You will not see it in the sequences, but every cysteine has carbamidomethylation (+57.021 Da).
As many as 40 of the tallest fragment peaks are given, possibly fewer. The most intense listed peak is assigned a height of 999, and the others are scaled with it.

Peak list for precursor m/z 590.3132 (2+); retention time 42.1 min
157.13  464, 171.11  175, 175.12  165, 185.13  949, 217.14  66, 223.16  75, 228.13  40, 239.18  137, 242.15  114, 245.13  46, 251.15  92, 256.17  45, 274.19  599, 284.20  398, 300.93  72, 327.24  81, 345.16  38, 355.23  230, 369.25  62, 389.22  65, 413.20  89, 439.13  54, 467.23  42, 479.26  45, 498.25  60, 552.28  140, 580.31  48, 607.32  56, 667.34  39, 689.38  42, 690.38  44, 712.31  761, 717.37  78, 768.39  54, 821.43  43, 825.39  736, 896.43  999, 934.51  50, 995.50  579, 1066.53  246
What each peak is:
ion	m/z
y(1) +R	175.12
y(2) +V	274.19
y(3) +D	389.22
y(4) +Y	552.28
y(5) +C	712.31
y(6) +I	825.39
y(6)^2	413.20
y(7) +A	896.43
y(8) +V	995.50
y(8)^2	498.25
y(9) +A	1066.53
b(2) +IA	185.13
b(3) +V	284.20
b(4) +A	355.23
a(2)	157.13
a(4)	327.24
AV internal	171.11
AVA internal	242.15
AIC internal	345.16
CYD internal	439.13
Possible peptides:
* IAVAICYDVR: 99%
Modified residues: only the fixed ones; Calculated mass: 1178.6118 Da; Precursor error: +0.1 ppm; Matched intensity: 85%; Bonds covered: 9 of 9; Observed mass: 1178.612 Da

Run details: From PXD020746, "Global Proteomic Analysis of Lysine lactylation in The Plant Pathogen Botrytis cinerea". Sample conditions: organism: Botrytis cinerea; strain: B05.10; material: mycelium; genotype: wild type; medium: YEPD; extract: anti-lactyllysine enriched tryptic peptides. Proteolysis: trypsin. The measurements used Q Exactive HF as the mass spectrometer and HCD for fragmentation.